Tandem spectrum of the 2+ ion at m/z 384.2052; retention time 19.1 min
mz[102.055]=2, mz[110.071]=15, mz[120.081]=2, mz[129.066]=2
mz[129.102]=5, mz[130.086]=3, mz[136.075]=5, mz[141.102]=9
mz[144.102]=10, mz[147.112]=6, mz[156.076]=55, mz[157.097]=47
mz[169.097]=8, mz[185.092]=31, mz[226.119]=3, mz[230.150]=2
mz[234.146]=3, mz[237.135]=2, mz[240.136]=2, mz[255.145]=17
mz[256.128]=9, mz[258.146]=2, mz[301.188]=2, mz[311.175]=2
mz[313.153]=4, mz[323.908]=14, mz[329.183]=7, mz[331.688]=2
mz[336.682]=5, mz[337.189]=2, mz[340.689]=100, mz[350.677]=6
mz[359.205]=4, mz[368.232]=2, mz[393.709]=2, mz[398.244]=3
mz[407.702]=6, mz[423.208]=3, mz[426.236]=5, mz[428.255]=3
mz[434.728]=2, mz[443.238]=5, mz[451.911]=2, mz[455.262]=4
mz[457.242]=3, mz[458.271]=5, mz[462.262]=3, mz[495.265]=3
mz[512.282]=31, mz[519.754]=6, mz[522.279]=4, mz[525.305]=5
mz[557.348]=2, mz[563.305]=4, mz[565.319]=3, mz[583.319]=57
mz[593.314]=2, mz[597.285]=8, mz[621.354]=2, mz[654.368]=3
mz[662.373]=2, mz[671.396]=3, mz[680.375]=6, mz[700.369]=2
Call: SPAGSIVH
Assignment confidence: near certain
Elemental formula: C33H54N10O11 | Calculated mass: 766.3974 Da | Matched intensity: 73% | Backbone bonds with an ion: 7 of 7 | Protein: Asparagine--tRNA ligase, cytoplasmic (NARS1, O43776) | Protein positions: 368-375
Explained peaks: immonium H = 110.07; internal AG = 129.07; internal PA-CO = 141.10; y1 = 156.08; a2 = 157.10; internal PA = 169.10; b2 = 185.09; internal PAG = 226.12; y2-H2O = 237.14; internal GSI-H2O = 240.14; y2 = 255.15; b3 = 256.13; internal GSI = 258.15; b4 = 313.15; internal AGSI = 329.18; y7-H2O++ = 331.69; y7++ = 340.69; y3 = 368.23; internal PAGSI = 426.24; y4 = 455.26; y5 = 512.28; internal PAGSIV = 525.31; y6 = 583.32; y7 = 680.38

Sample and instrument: Species: Homo sapiens. Fragmented by HCD.